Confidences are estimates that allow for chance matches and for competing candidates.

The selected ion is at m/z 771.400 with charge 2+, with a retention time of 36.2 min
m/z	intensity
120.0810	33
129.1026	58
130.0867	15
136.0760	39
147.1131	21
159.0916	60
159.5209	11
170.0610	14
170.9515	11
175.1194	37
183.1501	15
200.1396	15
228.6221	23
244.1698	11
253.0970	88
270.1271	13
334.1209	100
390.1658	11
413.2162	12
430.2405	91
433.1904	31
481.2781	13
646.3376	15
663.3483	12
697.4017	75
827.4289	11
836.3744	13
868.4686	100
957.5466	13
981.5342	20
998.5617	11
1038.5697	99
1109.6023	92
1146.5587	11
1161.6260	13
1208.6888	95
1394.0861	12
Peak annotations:
y1 175.1194
y4 430.2405
y7 697.4017
y9 868.4686
y10 981.5342
y11 1038.5697
y12 1109.6023
y13 1208.6888
b2 334.1209
b3 433.1904
y4-17 413.2162
Imm-W 159.0916
Suggested sequence: WM[+15.9949]VAGLGNPGLPGTR (0.99)
Formula: C68H108N20O19S | Share of listed intensity explained: 62% | Backbone bonds with an ion: 8 of 14 | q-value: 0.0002 | Protein: Peptidyl-tRNA hydrolase (PTRH1, Q86Y79) | Position in protein: 31-45 | Species: Homo sapiens | Precursor neutral mass: 1540.785 Da | Order taken from the database: W1-M2, G7-N8, P9-L11, P12-T14

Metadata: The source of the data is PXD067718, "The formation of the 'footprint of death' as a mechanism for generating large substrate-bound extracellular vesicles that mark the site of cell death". Organism: Homo sapiens. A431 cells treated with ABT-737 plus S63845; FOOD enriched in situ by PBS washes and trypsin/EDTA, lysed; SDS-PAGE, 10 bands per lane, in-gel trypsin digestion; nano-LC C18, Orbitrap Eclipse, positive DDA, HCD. Sample conditions: strain: A431; treatment: BH3-mimetic cocktail (ABT-737 plus S63845); dose: 2.5 µM ABT-737, 0.5 µM S63845. The protease here was trypsin. For these measurements the instrument was Orbitrap Eclipse and fragmentation was done by HCD.